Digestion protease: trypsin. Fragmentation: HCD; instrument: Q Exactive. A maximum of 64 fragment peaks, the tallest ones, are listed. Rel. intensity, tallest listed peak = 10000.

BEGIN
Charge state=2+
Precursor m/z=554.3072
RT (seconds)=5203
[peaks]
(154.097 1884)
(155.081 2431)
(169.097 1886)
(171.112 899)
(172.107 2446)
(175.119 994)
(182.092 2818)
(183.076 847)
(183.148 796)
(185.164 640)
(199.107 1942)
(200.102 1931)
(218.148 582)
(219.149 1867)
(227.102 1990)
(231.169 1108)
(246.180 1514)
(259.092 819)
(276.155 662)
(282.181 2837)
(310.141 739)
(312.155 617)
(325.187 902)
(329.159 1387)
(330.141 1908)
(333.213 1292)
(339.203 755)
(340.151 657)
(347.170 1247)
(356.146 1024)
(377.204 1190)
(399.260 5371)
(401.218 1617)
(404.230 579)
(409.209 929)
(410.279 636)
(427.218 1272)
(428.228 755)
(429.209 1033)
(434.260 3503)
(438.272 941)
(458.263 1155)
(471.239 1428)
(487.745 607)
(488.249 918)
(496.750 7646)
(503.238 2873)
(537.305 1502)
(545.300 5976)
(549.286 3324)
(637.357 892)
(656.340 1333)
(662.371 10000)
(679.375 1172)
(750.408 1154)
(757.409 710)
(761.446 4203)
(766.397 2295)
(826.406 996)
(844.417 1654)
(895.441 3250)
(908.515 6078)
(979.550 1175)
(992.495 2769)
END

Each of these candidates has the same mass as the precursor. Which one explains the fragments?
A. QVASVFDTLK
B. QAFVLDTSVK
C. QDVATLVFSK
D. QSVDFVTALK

Option B.

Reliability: 0.99
Explained peaks: {"172.107": "a2", "182.092": "b2-18", "183.076": "b2-17", "200.102": "b2", "246.180": "y2", "329.159": "b3-18", "330.141": "b3-17", "333.213": "y3", "347.170": "b3", "428.228": "b4-18", "429.209": "b4-17", "434.260": "y4", "545.300": "p-18(2+)", "549.286": "y5", "656.340": "b6-18", "662.371": "y6", "761.446": "y7", "844.417": "b8-18", "908.515": "y8", "979.550": "y9"}